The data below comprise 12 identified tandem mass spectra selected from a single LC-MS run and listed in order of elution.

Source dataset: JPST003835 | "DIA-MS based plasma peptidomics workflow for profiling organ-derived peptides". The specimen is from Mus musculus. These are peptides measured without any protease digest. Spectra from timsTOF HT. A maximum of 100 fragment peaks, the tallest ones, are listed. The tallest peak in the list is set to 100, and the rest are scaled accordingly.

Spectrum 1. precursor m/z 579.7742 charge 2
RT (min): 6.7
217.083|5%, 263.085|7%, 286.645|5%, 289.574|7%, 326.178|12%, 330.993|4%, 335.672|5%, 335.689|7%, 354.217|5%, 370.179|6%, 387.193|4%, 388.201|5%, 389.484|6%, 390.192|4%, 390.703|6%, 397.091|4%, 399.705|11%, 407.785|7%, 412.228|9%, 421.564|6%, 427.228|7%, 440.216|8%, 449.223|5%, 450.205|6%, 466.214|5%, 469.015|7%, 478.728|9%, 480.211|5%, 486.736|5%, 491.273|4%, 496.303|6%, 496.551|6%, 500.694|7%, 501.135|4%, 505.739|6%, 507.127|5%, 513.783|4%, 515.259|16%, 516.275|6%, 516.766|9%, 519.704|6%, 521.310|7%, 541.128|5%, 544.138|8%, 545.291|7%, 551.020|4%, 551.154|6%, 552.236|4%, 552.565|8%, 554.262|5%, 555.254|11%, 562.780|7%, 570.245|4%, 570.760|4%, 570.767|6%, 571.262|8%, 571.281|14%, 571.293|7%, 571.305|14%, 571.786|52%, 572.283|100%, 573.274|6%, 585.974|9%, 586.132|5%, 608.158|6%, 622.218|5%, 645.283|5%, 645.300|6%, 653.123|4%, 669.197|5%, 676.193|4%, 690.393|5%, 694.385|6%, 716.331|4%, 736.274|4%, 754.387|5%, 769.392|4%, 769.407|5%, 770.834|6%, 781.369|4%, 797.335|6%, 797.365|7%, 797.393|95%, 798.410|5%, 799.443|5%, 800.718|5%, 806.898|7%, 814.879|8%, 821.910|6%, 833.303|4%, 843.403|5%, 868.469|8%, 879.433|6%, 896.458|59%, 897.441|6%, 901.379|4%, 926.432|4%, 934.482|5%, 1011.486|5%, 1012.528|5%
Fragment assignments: 263.09 (y2); 286.65 (b5++); 370.18 (b3-NH3); 387.19 (b3); 390.19 (b7-H2O++); 440.22 (b8-NH3++); 515.26 (b4); 554.26 (b5-H2O); 555.25 (b5-NH3); 570.25 (y5-NH3); 570.77 (precursor-H2O++); 571.26 (precursor-NH3++); 572.28 (b5); 769.39 (a7); 797.39 (b7); 868.47 (a8); 879.43 (b8-NH3); 896.46 (b8); 901.38 (y8); 1011.49 (b9)
Proposed peptide: RTEQGPQVDE - very high, 99%
Mass error: +2.2 ppm | Bond coverage: 7 of 9 | Order taken from the database: R1-T2, P6-Q7

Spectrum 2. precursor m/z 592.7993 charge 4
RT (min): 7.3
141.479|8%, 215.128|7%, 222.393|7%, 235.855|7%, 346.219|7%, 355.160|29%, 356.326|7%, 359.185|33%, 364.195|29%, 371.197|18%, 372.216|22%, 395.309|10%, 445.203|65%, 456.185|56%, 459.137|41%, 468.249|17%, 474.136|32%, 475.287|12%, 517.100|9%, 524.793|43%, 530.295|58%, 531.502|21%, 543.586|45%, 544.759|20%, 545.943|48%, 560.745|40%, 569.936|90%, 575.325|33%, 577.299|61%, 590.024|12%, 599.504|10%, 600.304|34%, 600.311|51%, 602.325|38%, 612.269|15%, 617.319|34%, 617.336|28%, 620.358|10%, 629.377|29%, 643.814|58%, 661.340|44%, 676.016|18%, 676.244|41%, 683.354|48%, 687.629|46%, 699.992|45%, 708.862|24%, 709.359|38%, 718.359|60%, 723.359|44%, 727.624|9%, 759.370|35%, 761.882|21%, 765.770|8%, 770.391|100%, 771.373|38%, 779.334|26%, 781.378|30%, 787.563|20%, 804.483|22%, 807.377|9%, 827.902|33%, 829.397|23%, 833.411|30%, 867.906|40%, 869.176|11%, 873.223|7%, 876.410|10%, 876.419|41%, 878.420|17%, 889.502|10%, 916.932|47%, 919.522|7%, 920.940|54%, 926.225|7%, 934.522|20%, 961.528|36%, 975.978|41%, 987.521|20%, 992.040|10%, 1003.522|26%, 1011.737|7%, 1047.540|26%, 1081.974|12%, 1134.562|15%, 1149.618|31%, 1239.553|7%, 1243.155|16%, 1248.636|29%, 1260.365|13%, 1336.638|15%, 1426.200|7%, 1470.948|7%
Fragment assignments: 524.79 (y10++); 530.30 (b5); 575.33 (y11++); 600.30 (b6-NH3); 602.33 (y6-H2O); 617.32 (b6); 683.35 (y13++); 718.36 (y14-NH3++); 723.36 (y21+++); 761.88 (y15-NH3++); 770.39 (y15++); 827.90 (y16++); 829.40 (b8); 867.91 (y17-NH3++); 876.42 (y17++); 916.93 (b18-NH3++); 961.53 (y9); 1149.62 (y11)
Proposed peptide: SIKSNSPDSSTDTSGKRTISTQA - high, 90%
Mass error: +7.1 ppm | Bond coverage: 9 of 22 | Order taken from the database: S1-I2, K3-N5, T11-D12, G15-A23

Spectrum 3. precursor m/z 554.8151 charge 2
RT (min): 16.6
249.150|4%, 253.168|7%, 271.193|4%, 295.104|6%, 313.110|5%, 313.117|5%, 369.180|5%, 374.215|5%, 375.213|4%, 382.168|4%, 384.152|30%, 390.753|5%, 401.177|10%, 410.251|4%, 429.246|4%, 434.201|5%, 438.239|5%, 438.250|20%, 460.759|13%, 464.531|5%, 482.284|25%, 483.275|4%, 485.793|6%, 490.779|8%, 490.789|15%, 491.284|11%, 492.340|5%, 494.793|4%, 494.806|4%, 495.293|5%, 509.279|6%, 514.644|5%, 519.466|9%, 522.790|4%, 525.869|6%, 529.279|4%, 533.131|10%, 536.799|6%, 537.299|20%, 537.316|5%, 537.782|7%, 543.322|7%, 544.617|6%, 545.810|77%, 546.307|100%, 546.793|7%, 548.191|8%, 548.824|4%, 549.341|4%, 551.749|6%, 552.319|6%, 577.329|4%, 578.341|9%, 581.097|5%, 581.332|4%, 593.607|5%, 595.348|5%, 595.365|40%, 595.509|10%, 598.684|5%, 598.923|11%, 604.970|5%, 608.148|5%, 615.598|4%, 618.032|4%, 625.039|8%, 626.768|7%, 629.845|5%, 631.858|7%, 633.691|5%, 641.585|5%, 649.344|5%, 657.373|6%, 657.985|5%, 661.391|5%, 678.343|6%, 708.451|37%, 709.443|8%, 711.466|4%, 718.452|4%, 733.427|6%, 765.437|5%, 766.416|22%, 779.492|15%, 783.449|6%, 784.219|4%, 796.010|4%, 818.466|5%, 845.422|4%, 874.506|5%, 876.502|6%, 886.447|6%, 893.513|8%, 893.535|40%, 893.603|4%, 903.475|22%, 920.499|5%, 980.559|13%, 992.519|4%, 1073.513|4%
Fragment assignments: 313.12 (b3-NH3); 384.15 (b4-NH3); 401.18 (b4); 460.76 (b8++); 482.28 (y4); 490.79 (y9++); 545.81 (precursor-H2O++); 546.31 (precursor-NH3++); 578.34 (y5-NH3); 595.37 (y5); 708.45 (y6); 765.44 (b7-H2O); 766.42 (b7-NH3); 779.49 (y7); 783.45 (b7); 876.50 (y8-NH3); 893.54 (y8); 903.48 (b8-NH3); 920.50 (b8); 980.56 (y9)
Proposed peptide: QSNAILRHLG - very high, 99%
Mass error: +0.7 ppm | Bond coverage: 8 of 9 | Order taken from the database: L9-G10

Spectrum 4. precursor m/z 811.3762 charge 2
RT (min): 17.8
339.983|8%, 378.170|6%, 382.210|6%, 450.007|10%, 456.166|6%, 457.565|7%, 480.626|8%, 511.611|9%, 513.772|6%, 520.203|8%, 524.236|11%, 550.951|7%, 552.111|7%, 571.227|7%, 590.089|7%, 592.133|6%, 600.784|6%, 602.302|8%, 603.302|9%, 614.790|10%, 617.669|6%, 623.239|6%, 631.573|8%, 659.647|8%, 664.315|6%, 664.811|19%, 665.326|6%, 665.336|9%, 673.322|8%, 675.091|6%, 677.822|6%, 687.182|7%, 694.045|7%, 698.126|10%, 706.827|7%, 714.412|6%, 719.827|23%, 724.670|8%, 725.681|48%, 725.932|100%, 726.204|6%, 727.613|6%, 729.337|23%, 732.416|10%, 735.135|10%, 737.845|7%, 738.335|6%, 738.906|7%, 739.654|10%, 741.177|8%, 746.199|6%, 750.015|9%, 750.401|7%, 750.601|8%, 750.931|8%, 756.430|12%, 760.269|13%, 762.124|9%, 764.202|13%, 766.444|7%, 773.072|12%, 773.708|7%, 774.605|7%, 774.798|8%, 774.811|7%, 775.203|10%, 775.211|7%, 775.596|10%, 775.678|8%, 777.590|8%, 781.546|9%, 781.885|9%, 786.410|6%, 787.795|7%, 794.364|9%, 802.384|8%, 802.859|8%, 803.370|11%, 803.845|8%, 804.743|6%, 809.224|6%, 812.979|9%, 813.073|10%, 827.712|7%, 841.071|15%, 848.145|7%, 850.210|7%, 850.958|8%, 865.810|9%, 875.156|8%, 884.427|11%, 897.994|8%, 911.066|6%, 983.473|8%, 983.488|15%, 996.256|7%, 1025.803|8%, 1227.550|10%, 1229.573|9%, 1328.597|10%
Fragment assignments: 378.17 (y3-NH3); 524.24 (y4); 664.81 (b12++); 719.83 (b13-H2O++); 738.34 (y6); 802.38 (precursor-H2O++); 802.86 (precursor-NH3++); 884.43 (b8); 983.49 (b9); 1227.55 (b11); 1328.60 (b12)
Proposed peptide: SRTEQGPQVDETQF - high, 90%
Mass error: -0.1 ppm | Bond coverage: 5 of 13 | Order taken from the database: S1-Q8, Q13-F14

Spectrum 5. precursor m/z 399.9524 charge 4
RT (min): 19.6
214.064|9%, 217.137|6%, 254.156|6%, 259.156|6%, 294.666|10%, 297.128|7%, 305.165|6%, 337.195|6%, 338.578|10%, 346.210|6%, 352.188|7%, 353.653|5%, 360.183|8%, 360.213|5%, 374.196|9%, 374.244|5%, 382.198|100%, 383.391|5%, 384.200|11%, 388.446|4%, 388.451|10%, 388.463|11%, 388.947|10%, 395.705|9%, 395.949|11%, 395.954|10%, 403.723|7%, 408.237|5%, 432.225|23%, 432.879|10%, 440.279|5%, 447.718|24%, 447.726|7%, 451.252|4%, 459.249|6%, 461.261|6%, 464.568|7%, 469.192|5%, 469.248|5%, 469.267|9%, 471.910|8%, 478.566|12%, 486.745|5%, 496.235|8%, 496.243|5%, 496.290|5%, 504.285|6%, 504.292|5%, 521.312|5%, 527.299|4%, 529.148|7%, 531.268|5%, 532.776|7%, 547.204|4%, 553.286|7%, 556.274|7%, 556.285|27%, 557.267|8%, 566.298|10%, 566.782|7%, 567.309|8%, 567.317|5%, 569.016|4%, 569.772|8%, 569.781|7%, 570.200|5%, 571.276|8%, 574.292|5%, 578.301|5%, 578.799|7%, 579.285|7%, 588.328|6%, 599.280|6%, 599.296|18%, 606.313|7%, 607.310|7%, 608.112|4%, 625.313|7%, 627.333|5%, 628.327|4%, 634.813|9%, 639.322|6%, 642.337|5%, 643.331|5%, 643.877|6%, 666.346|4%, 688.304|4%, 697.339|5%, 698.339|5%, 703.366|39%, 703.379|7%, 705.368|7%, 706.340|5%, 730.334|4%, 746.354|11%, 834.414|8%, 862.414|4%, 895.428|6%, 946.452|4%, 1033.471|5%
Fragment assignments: 352.19 (y5++); 382.20 (b6++); 432.23 (b10+++); 447.72 (b7++); 459.25 (y3); 496.24 (b8++); 569.78 (b9++); 606.31 (y4); 639.32 (b10-NH3++); 703.37 (y5); 746.35 (b6-NH3); 834.41 (y6); 1033.47 (y8-NH3)
Proposed peptide: FSRRTDMPFRFH - high, 90%
Mass error: +1.6 ppm | Bond coverage: 5 of 11 | Order taken from the database: F1-D6, F11-H12

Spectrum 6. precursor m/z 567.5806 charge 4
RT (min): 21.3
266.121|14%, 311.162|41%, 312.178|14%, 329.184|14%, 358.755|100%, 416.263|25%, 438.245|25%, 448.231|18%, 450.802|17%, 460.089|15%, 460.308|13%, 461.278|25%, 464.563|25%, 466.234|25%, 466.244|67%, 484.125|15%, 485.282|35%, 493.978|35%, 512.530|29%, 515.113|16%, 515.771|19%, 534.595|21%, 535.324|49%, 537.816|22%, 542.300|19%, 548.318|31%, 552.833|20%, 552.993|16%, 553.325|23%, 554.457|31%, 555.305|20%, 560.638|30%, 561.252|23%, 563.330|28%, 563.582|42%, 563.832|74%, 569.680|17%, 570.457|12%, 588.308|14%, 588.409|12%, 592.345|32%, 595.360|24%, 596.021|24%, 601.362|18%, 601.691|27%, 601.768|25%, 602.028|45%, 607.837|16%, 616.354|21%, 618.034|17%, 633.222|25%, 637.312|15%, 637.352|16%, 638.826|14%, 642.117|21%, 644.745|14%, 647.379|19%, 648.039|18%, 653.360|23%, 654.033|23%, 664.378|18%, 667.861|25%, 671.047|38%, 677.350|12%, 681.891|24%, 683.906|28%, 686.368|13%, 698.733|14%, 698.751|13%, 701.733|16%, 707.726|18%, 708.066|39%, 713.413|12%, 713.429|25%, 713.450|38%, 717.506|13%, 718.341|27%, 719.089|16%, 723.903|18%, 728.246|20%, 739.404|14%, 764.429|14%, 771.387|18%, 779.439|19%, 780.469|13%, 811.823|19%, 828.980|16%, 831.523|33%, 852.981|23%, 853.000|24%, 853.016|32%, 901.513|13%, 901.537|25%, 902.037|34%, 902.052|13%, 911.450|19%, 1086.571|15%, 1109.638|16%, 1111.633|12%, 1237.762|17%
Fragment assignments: 329.18 (b3); 358.76 (y6++); 416.26 (y7++); 438.25 (a4); 448.23 (b4-H2O); 460.31 (y4); 466.24 (b4); 560.64 (b14+++); 563.33 (precursor-NH3++++); 563.58 (precursor-NH3++++ M+1); 563.83 (precursor-NH3++++ M+2); 588.41 (y5); 601.36 (y15+++); 601.69 (y15+++ M+1); 602.03 (y15+++ M+2); 653.36 (b11++); 707.73 (b18+++); 708.07 (b18+++ M+1); 713.43 (y18+++); 771.39 (b7-H2O); 831.52 (y7); 853.02 (y14++); 901.54 (y15++); 902.04 (y15++ M+1); 1109.64 (y9)
Proposed peptide: [Acetyl]-SKAHPPELKKFMDKKLSLK - very high, 99%
Mass error: +2.7 ppm | Bond coverage: 11 of 18 | Order taken from the database: K2-A3, P6-K10, L16-L18

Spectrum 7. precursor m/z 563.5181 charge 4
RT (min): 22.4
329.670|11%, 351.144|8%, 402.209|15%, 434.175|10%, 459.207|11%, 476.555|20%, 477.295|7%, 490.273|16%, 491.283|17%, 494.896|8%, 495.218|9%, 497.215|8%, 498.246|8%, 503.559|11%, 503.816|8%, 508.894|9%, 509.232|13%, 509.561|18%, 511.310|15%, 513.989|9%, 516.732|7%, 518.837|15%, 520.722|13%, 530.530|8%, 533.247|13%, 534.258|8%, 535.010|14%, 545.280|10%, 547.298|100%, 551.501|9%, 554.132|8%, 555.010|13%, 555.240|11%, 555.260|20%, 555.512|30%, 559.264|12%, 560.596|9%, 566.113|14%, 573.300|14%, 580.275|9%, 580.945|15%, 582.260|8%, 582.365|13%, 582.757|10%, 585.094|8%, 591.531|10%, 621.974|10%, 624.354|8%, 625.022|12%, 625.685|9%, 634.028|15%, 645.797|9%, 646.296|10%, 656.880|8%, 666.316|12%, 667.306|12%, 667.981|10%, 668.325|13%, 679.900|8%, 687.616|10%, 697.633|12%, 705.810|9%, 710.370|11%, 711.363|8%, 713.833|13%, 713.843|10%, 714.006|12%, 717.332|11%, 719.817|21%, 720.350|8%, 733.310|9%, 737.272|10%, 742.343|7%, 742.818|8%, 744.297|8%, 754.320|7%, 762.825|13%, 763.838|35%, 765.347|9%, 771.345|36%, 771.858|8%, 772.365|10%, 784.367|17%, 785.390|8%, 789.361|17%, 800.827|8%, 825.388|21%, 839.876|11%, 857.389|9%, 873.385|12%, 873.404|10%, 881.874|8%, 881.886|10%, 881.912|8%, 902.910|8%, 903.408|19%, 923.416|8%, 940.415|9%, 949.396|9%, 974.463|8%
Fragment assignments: 402.21 (y3-NH3); 490.27 (y4); 547.30 (y5); 559.26 (precursor-NH3++++); 667.31 (b5-H2O); 710.37 (y6); 713.83 (b11++); 762.83 (b12-NH3++); 771.35 (b12++); 825.39 (y7); 940.42 (y8)
Proposed peptide: NHRYNIERMPDDYGAPRF - high, 90%
Mass error: +2.0 ppm | Bond coverage: 5 of 17 | Order taken from the database: N1-P10, A15-F18

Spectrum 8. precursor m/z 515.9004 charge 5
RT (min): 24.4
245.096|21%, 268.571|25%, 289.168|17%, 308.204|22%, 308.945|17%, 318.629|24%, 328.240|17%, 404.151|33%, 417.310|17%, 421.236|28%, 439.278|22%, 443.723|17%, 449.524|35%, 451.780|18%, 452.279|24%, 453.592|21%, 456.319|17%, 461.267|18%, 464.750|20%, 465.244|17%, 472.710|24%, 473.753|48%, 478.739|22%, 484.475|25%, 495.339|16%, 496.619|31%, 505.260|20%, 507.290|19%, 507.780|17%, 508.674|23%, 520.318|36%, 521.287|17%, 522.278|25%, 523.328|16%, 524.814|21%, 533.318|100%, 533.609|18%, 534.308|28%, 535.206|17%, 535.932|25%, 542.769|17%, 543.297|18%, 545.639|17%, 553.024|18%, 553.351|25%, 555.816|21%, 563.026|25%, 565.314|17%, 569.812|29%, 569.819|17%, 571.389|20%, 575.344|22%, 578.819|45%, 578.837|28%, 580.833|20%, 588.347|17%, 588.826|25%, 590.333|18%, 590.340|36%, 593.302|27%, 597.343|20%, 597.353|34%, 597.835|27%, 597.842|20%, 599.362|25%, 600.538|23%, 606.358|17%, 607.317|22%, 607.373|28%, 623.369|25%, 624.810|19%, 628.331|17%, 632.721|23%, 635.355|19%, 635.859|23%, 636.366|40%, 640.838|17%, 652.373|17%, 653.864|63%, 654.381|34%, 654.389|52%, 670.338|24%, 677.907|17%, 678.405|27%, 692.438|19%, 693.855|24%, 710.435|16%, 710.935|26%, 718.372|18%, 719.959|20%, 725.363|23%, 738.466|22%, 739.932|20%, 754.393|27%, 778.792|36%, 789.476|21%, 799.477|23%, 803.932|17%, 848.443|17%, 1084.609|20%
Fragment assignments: 451.78 (y7++); 464.75 (b8-H2O++); 465.24 (b8-NH3++); 473.75 (b8++); 522.28 (b9++); 533.32 (y8++); 569.81 (b10-H2O++); 578.82 (b10++); 588.35 (y4); 588.83 (y9-NH3++); 597.34 (y9++); 597.84 (y9++ M+1); 635.36 (b11++); 635.86 (b11++ M+1); 710.44 (y11++); 710.94 (y11++ M+1)
Proposed peptide: SRWFGKPSPLLLQYSVKEKRR - high, 90%
Mass error: +4.2 ppm | Bond coverage: 8 of 20 | Order taken from the database: S1-S8, S15-K17, E18-R21

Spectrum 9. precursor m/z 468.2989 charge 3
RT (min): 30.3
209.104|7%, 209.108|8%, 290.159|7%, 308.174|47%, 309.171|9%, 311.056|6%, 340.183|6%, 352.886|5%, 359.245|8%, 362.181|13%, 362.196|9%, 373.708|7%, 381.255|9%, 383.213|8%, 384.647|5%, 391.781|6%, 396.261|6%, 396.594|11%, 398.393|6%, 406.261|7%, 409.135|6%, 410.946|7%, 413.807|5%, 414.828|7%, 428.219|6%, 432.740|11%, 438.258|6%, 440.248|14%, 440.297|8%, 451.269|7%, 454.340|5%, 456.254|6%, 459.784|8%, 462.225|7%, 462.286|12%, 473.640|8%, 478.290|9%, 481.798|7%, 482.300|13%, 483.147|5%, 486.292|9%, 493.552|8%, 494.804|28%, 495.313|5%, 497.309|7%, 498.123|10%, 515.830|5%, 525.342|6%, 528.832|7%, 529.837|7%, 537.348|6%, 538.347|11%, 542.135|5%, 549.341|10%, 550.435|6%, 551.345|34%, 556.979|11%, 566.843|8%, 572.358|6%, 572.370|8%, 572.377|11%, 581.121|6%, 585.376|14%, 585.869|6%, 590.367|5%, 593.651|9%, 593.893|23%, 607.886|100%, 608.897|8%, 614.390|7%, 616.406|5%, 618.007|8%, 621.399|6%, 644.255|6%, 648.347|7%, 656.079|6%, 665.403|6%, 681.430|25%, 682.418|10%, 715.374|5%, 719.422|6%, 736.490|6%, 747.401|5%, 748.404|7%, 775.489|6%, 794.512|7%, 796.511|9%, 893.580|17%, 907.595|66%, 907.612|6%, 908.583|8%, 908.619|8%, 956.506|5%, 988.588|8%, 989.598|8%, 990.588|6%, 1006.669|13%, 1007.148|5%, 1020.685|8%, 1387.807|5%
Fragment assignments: 209.10 (b2); 290.16 (b3-H2O); 308.17 (b3); 438.26 (b8++); 440.25 (VPKD internal); 454.34 (VKLI internal); 462.29 (precursor-H2O+++); 486.29 (b9-NH3++); 494.80 (b9++); 551.35 (b10++); 607.89 (b11++); 648.35 (b6); 681.43 (PKDVKL internal); 719.42 (a7); 747.40 (b7); 988.59 (b9); 989.60 (b9 M+1)
Proposed peptide: AHVPKDVKLILIG - very high, 99%
Mass error: +2.9 ppm | Bond coverage: 8 of 12 | Order taken from the database: A1-H2, P4-D6, I12-G13

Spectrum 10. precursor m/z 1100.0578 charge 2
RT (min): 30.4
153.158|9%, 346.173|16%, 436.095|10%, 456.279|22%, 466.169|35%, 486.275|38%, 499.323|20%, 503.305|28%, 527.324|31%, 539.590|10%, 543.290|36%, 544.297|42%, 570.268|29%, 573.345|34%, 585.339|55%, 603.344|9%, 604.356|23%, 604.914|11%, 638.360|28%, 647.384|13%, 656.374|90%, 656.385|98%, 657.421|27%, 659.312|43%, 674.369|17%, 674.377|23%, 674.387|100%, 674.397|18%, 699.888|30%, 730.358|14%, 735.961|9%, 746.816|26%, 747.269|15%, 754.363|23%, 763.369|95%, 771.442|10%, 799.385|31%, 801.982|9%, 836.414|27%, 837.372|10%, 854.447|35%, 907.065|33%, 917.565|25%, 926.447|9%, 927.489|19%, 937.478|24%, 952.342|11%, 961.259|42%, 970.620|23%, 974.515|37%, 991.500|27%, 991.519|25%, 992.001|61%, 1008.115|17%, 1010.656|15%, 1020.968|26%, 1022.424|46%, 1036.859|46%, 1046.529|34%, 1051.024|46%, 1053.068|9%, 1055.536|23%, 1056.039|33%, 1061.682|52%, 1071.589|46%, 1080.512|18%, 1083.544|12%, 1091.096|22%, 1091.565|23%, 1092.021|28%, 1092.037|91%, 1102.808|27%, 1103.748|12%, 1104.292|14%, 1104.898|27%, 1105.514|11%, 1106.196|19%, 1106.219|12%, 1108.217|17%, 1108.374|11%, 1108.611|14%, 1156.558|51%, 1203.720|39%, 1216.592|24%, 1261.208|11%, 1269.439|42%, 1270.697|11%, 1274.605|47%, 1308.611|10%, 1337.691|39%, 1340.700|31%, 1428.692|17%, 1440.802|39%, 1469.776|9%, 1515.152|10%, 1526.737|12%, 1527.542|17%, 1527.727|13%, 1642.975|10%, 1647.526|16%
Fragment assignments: 346.17 (y3); 585.34 (b6-H2O); 603.34 (b6); 656.37 (b7-H2O); 659.31 (y6); 674.39 (b7); 730.36 (y7); 754.36 (y15-H2O++); 763.37 (y15++); 771.44 (b8); 927.49 (b19++); 991.50 (b20++); 992.00 (b20++ M+1); 1046.53 (b21-H2O++); 1055.54 (b21++); 1056.04 (y21-NH3++); 1274.61 (y12); 1340.70 (b14); 1428.69 (y14); 1469.78 (b15)
Proposed peptide: AFLGLTAPPGSKEAEAQANQQA - high, 90%
Mass error: +1.9 ppm | Bond coverage: 10 of 21 | Order taken from the database: A1-T6, P9-G10, S11-A14, Q17-N19

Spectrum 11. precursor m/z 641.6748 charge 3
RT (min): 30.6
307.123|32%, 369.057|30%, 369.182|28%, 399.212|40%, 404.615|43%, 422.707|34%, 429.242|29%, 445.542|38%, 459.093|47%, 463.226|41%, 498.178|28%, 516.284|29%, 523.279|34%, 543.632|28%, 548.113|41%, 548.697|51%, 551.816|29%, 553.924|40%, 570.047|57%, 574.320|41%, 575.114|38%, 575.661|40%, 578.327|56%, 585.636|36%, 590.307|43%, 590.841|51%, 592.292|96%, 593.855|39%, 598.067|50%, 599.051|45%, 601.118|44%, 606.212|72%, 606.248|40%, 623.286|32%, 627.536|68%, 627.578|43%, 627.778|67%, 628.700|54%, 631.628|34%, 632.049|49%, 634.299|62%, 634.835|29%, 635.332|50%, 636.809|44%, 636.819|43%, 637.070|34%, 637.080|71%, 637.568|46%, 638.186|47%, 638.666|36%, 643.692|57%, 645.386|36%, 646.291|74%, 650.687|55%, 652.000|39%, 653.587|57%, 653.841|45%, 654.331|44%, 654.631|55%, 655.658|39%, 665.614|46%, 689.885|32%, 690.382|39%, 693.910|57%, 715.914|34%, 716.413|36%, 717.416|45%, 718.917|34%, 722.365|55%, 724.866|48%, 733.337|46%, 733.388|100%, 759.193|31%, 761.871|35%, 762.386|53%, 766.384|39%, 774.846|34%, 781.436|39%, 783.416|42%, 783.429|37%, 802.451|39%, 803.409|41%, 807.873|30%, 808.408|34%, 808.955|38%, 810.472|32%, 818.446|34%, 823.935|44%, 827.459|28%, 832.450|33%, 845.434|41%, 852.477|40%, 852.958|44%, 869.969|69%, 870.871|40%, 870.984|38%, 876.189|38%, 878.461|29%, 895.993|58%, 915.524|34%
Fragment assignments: 307.12 (y3); 574.32 (b10++); 715.91 (b13++); 716.41 (b13++ M+1); 808.96 (b15++); 852.48 (b16++); 895.99 (b17++)
Proposed peptide: GPRPVVYLQHGLLADSSN - high, 90%
Mass error: +0.8 ppm | Bond coverage: 5 of 17 | Order taken from the database: G1-H10, G11-L13, A14-D15

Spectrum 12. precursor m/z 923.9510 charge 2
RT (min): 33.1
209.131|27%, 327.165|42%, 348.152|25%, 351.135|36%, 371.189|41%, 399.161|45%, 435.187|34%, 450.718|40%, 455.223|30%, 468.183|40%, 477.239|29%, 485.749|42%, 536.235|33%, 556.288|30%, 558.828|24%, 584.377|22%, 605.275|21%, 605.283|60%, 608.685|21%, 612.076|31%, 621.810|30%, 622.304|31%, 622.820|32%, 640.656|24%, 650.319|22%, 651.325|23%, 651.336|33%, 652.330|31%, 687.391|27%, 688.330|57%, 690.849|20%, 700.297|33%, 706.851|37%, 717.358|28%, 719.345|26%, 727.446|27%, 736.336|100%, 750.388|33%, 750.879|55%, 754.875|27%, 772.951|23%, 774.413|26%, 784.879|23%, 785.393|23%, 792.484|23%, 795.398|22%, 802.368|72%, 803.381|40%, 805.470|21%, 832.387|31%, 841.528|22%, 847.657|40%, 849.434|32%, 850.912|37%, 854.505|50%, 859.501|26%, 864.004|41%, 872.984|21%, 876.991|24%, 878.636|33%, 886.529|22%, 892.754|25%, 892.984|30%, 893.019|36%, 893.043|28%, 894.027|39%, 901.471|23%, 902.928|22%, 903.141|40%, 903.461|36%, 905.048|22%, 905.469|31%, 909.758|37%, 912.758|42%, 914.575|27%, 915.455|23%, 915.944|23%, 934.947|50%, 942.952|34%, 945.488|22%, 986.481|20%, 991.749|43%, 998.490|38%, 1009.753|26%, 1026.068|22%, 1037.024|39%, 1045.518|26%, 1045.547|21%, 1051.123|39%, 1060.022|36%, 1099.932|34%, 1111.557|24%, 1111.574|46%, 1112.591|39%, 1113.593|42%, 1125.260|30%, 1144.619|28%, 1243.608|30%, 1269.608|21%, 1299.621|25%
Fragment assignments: 348.15 (y3); 435.19 (y4); 556.29 (b10++); 605.28 (y6); 621.81 (b11++); 650.32 (b12++); 688.33 (b6); 706.85 (b13++); 736.34 (y7); 750.39 (b14++); 784.88 (b15-H2O++); 785.39 (b15-NH3++); 802.37 (b7); 832.39 (y8-NH3); 850.91 (y16-NH3++); 915.46 (precursor-NH3++); 998.49 (b9); 1045.55 (y10); 1111.57 (b10); 1299.62 (b12)
Proposed peptide: [Acetyl]-STARTENPVIMGLSSQN - very high, 99%
Mass error: -0.9 ppm | Bond coverage: 8 of 16 | Order taken from the database: S1-E6, P8-V9, S15-N17